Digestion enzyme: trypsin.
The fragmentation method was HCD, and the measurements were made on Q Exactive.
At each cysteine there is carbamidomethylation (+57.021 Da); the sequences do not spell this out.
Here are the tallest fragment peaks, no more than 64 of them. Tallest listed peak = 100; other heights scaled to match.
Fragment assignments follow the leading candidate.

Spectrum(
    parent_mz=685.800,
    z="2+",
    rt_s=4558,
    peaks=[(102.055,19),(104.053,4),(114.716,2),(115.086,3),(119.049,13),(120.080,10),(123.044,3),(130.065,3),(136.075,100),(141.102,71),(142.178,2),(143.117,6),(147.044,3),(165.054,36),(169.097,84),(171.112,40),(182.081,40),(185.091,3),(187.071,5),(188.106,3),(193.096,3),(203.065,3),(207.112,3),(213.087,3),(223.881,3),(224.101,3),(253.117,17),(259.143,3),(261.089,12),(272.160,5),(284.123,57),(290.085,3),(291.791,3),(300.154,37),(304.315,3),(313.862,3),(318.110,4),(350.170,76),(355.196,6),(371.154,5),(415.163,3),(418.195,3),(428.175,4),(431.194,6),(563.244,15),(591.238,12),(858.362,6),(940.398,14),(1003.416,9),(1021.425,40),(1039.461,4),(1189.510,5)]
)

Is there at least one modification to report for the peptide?
The answer is no.

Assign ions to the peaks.
182.081 y1 +Y; 253.117 y2 +A; 350.170 y3 +P; 940.398 y9; 171.112 b2 +LG; 300.154 b3 +E; 431.194 b4 +M; 858.362 b9; 1021.425 b10 +Y; 1189.510 b12 +PA; 1003.416 b10-18; 143.117 a2; 272.160 a3; 141.102 internal PA-28; 169.097 internal PA; 187.071 internal GE; 203.065 internal DS; 261.089 internal EM; 284.123 internal PAD; 318.110 internal GEM; 371.154 internal PADS; 415.163 internal GEMP; 428.175 internal PADSG; 591.238 internal PADSGY; 102.055 immonium E; 104.053 immonium M; 136.075 immonium Y

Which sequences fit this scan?
LGEMPADSGYPAY, probability 0.99

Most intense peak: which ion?
The signal at m/z 136.075 corresponds to immonium Y, namely the immonium ion of tyrosine.

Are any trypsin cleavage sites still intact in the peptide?
Count: 0.